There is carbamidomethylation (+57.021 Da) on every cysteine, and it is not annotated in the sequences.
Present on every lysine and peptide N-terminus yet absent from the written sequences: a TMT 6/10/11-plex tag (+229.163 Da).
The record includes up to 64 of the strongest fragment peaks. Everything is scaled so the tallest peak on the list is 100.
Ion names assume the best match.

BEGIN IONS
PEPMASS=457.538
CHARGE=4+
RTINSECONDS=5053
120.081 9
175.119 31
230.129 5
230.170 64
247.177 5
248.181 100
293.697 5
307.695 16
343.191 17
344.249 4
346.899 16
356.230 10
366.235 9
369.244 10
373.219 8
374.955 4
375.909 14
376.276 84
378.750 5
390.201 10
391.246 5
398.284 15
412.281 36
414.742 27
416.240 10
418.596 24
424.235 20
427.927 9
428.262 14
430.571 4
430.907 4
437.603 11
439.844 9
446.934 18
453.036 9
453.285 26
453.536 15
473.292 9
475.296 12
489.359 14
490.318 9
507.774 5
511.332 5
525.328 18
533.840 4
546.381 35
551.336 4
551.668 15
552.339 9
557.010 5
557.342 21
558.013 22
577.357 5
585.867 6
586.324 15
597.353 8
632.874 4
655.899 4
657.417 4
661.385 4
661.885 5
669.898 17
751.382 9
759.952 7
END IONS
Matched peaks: 376.276 y1, 230.170 intact tag, 412.281 b3-NH3++, 546.381 y3, 453.285 precursor-NH3++++, 525.328 b5-NH3++, 446.934 b8+++, 669.898 b8++, 453.536 precursor-NH3++++ 13C, 489.359 y2, 356.230 b5+++, 453.036 precursor-H2O++++, 427.927 b7+++, 577.357 b6++, 661.885 b8-NH3++ 13C, 657.417 y4-NH3, 533.840 b5++, 661.385 b8-NH3++, 632.874 b7-NH3++
Sequence: RPKPESQGIK (0.85)
PTMs: only the fixed ones
Chemical formula: C73[13C]12H146N19[15N]3O21
Monoisotopic mass: 1826.1347 Da
Explained intensity: 40%
Protein's organism: Homo sapiens
Order taken from the database: R1-E5

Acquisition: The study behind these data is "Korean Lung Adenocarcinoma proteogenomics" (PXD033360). Sample species: Homo sapiens. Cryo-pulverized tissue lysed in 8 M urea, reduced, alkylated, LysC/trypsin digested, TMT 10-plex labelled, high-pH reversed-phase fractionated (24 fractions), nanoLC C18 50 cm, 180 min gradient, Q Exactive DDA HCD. Experimental condition: material: lung tissue; clinical group: never-smoker lung adenocarcinoma without EGFR or ALK alteration; extract: tryptic peptides, high-pH reversed-phase fraction, global proteome; fraction: 14. Proteolytic enzyme: trypsin. Data were collected with HCD fragmentation on Q Exactive.